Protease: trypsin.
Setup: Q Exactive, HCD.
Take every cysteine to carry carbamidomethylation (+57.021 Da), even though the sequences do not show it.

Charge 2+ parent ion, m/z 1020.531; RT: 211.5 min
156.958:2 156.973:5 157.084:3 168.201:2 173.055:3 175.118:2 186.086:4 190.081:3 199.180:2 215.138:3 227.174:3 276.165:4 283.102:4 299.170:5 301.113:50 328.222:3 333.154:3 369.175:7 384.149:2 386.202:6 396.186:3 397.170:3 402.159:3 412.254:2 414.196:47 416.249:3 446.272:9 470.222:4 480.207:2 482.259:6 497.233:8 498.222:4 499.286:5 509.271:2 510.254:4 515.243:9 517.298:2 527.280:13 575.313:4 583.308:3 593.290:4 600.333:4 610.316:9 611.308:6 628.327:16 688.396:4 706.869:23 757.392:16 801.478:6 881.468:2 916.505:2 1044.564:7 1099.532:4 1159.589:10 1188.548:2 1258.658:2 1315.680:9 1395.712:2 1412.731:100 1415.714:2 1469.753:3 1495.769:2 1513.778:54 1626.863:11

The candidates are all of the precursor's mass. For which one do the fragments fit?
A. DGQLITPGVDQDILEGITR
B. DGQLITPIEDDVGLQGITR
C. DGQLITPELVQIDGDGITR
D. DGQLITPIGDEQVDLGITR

Candidate A, DGQLITPGVDQDILEGITR.

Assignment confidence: high
Identified fragments: b2 (173.055), y1 (175.118), internal-GQ (186.086), internal-LI-CO (199.180), internal-IT (215.138), internal-LI (227.174), y2 (276.165), b3-H2O (283.102), internal-GQL (299.170), b3 (301.113), internal-LIT (328.222), internal-PGVD (369.175), a4 (386.202), b4-H2O (396.186), b4-NH3 (397.170), internal-GQLI (412.254), b4 (414.196), y4 (446.272), internal-PGVDQ (497.233), a5 (499.286), b5-H2O (509.271), b5-NH3 (510.254), b5 (527.280), y5 (575.313), a6 (600.333), b6-H2O (610.316), b6 (628.327), y6 (688.396), y13²⁺ (706.869), y14²⁺ (757.392), y7 (801.478), b9 (881.468), y8 (916.505), y9 (1044.564), y10 (1159.589), y11 (1258.658), y12 (1315.680), y13-NH3 (1395.712), y13 (1412.731), y14-H2O (1495.769), y14 (1513.778), y15 (1626.863)